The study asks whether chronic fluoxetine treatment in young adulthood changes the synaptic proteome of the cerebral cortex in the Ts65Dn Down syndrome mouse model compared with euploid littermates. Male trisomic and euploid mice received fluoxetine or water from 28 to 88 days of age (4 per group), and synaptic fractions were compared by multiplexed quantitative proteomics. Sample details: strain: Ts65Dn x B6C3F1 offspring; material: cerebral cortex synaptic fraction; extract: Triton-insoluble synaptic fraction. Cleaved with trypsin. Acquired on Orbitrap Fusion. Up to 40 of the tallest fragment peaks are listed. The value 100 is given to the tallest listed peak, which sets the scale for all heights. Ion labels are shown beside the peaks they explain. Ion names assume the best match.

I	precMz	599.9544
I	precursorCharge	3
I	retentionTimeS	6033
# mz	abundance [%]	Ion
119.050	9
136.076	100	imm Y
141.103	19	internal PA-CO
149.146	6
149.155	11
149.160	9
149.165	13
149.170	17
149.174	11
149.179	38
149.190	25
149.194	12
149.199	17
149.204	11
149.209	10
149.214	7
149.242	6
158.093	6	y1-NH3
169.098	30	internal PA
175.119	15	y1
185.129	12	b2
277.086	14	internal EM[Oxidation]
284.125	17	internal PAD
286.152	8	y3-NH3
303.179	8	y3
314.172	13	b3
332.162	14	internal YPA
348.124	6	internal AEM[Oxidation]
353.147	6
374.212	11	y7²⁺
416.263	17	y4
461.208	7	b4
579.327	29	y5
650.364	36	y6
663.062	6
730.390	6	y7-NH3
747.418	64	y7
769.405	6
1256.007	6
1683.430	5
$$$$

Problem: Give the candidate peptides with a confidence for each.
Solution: LAEM[Oxidation]PADSGYPAYLGAR (almost certain, 99%)

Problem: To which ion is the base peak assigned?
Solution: It is imm Y at m/z 136.076: the immonium ion of tyrosine.

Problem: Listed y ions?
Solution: y1, y3, y4, y5, y6 and y7.

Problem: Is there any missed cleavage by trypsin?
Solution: Missed cleavages: none.